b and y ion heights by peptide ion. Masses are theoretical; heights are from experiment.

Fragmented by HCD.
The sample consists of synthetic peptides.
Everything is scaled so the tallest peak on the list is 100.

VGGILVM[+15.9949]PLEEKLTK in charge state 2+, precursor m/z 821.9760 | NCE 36
BEGIN PEAKS
147.113 (I=16) y1
157.097 (I=15) b2
214.119 (I=67) b3
248.160 (I=20) y2
327.203 (I=55) b4
361.245 (I=14) y3
440.287 (I=32) b5
479.284 (I=5) y8^2
489.340 (I=26) y4
539.355 (I=2) b6
552.802 (I=5) y9^2
618.382 (I=21) y5
747.425 (I=16) y6
860.509 (I=7) y7
957.562 (I=100) y8
1104.597 (I=21) y9
1203.665 (I=12) y10
1316.749 (I=6) y11
END PEAKS

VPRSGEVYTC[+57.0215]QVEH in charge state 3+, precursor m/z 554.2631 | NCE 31
BEGIN PEAKS
156.077 (I=36) y1
285.119 (I=18) y2
313.666 (I=12) b6^2
336.642 (I=12) y5^2
353.230 (I=2) b3
363.201 (I=6) b7^2
384.188 (I=20) y3
387.166 (I=17) y6^2
444.732 (I=3) b8^2
468.698 (I=9) y7^2
497.283 (I=2) b5
512.246 (I=17) y4
575.271 (I=1) b10^2
626.326 (I=100) b6
672.277 (I=46) y5
725.394 (I=93) b7
732.830 (I=1) y12^2
773.325 (I=61) y6
781.357 (I=14) y13^2
888.457 (I=23) b8
936.388 (I=14) y7
989.505 (I=4) b9
END PEAKS

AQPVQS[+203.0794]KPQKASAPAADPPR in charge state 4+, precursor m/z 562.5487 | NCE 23
BEGIN PEAKS
185.116 (I=3) y3^2
200.103 (I=44) b2
242.629 (I=2) y4^2
362.193 (I=7) y7^2
369.224 (I=50) y3
484.251 (I=5) y4
555.289 (I=5) y5
617.990 (I=2) y16^3
626.326 (I=3) y6
651.013 (I=1) y17^3
653.349 (I=2) y13^2
683.364 (I=100) y18^3
723.378 (I=8) y7
794.416 (I=1) y8
846.949 (I=2) b15^2
881.448 (I=2) y9
926.482 (I=2) y16^2
END PEAKS

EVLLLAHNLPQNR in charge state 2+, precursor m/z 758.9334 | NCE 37
BEGIN PEAKS
175.119 (I=11) y1
229.118 (I=100) b2
289.162 (I=5) y2
342.202 (I=76) b3
417.220 (I=3) y3
439.733 (I=23) y7^2
455.286 (I=17) b4
475.252 (I=7) y8^2
514.273 (I=68) y4
531.794 (I=6) y9^2
568.370 (I=4) b5
588.336 (I=5) y10^2
627.357 (I=28) y5
639.408 (I=3) b6
644.878 (I=3) y11^2
741.400 (I=53) y6
776.466 (I=3) b7
878.459 (I=64) y7
890.509 (I=5) b8
949.496 (I=76) y8
1003.594 (I=2) b9
1062.580 (I=48) y9
1175.664 (I=19) y10
1288.748 (I=7) y11
END PEAKS

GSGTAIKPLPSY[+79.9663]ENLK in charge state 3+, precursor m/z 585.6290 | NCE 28
BEGIN PEAKS
145.061 (I=20) b2
147.113 (I=8) y1
260.197 (I=4) y2
303.130 (I=7) b4
374.167 (I=3) b5
374.240 (I=3) y3
465.702 (I=100) y7^2
487.251 (I=4) b6
503.282 (I=1) y4
522.244 (I=1) y8^2
570.770 (I=14) y9^2
615.346 (I=1) b7
634.818 (I=35) y10^2
691.360 (I=22) y11^2
712.399 (I=5) b8
726.879 (I=41) y12^2
746.312 (I=6) y5
777.402 (I=15) y13^2
805.913 (I=47) y14^2
825.483 (I=14) b9
833.344 (I=26) y6
930.397 (I=76) y7
1043.481 (I=5) y8
1140.534 (I=57) y9
1268.629 (I=2) y10
END PEAKS

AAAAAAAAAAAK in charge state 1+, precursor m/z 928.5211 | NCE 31
BEGIN PEAKS
214.119 (I=10) b3
218.150 (I=6) y2
285.156 (I=26) b4
289.187 (I=6) y3
356.193 (I=48) b5
360.224 (I=26) y4
427.230 (I=74) b6
431.261 (I=30) y5
498.267 (I=97) b7
502.298 (I=26) y6
569.304 (I=100) b8
573.336 (I=14) y7
640.341 (I=73) b9
711.378 (I=35) b10
782.416 (I=7) b11
END PEAKS

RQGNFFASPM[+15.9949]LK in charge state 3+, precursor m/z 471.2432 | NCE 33
BEGIN PEAKS
147.113 (I=16) y1
228.619 (I=2) b4^2
252.646 (I=4) y4^2
260.197 (I=9) y2
285.167 (I=6) b2
296.162 (I=2) y5^2
302.154 (I=5) b5^2
342.188 (I=4) b3
407.232 (I=6) y3
411.206 (I=4) b7^2
456.231 (I=78) b4
504.285 (I=49) y4
591.317 (I=27) y5
603.300 (I=100) b5
662.354 (I=46) y6
750.368 (I=14) b6
809.423 (I=7) y7
821.405 (I=7) b7
END PEAKS

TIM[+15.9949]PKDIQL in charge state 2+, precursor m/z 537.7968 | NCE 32
BEGIN PEAKS
132.102 (I=63) y1
215.139 (I=95) b2
260.160 (I=20) y2
351.678 (I=6) b6^2
357.213 (I=6) y6^2
362.174 (I=49) b3
616.366 (I=22) y5
702.349 (I=39) b6
713.419 (I=100) y6
815.433 (I=47) b7
860.455 (I=77) y7
943.492 (I=24) b8
END PEAKS

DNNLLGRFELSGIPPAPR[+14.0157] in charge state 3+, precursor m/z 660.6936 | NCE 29
BEGIN PEAKS
227.642 (I=3) y4^2
230.077 (I=6) b2
276.169 (I=57) y5^2
344.120 (I=7) b3
454.277 (I=15) y4
457.204 (I=5) b4
530.265 (I=2) b9^2
551.330 (I=100) y5
586.807 (I=1) b10^2
658.833 (I=4) b12^2
664.414 (I=2) y6
705.896 (I=11) y13^2
721.436 (I=5) y7
762.438 (I=19) y14^2
783.411 (I=2) b7
808.468 (I=7) y8
818.980 (I=6) y15^2
876.002 (I=3) y16^2
921.552 (I=2) y9
1059.522 (I=7) b9
1172.606 (I=2) b10
1259.638 (I=1) b11
1316.659 (I=22) b12
1429.743 (I=12) b13
END PEAKS

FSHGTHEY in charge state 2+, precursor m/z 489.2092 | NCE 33
BEGIN PEAKS
182.081 (I=30) y1
235.108 (I=12) b2
334.151 (I=44) b6^2
372.159 (I=100) y6^2
398.672 (I=34) b7^2
415.675 (I=53) y7^2
448.183 (I=21) y3
530.236 (I=9) b5
549.230 (I=10) y4
606.252 (I=46) y5
667.295 (I=30) b6
743.311 (I=28) y6
796.337 (I=5) b7
830.343 (I=13) y7
END PEAKS

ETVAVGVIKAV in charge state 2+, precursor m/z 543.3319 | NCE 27
BEGIN PEAKS
118.086 (I=5) y1
189.123 (I=11) y2
231.098 (I=18) b2
317.218 (I=33) y3
330.166 (I=17) b3
343.234 (I=4) y7^2
401.203 (I=26) b4
428.287 (I=1) y9^2
430.302 (I=22) y4
500.271 (I=6) b5
529.371 (I=7) y5
557.293 (I=4) b6
586.392 (I=100) y6
656.361 (I=4) b7
685.461 (I=42) y7
756.498 (I=45) y8
769.445 (I=2) b8
855.566 (I=21) y9
956.614 (I=1) y10
968.578 (I=4) b10
END PEAKS

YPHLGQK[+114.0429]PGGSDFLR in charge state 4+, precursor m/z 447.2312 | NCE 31
BEGIN PEAKS
175.119 (I=42) y1
218.139 (I=8) y3^2
261.123 (I=5) b2
288.203 (I=80) y2
319.169 (I=2) y5^2
398.182 (I=23) b3
424.717 (I=95) y8^2
435.271 (I=95) y3
469.746 (I=7) b7^2
509.267 (I=9) y13^3
511.266 (I=9) b4
518.272 (I=3) b8^2
541.618 (I=9) y14^3
545.786 (I=14) y9^2
546.783 (I=8) b9^2
550.298 (I=86) y4
568.288 (I=8) b5
575.294 (I=4) b10^2
609.815 (I=2) y10^2
637.330 (I=19) y5
676.323 (I=8) b12^2
694.352 (I=38) y6
694.868 (I=4) y12^2
696.346 (I=32) b6
751.373 (I=78) y7
763.397 (I=4) y13^2
848.426 (I=100) y8
938.484 (I=5) b7
END PEAKS

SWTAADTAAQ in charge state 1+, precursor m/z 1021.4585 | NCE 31
BEGIN PEAKS
147.076 (I=50) y1
218.114 (I=77) y2
274.119 (I=100) b2
289.151 (I=23) y3
375.166 (I=96) b3
390.198 (I=25) y4
446.203 (I=54) b4
517.241 (I=62) b5
576.262 (I=14) y6
632.267 (I=32) b6
733.315 (I=43) b7
804.352 (I=34) b8
875.389 (I=21) b9
END PEAKS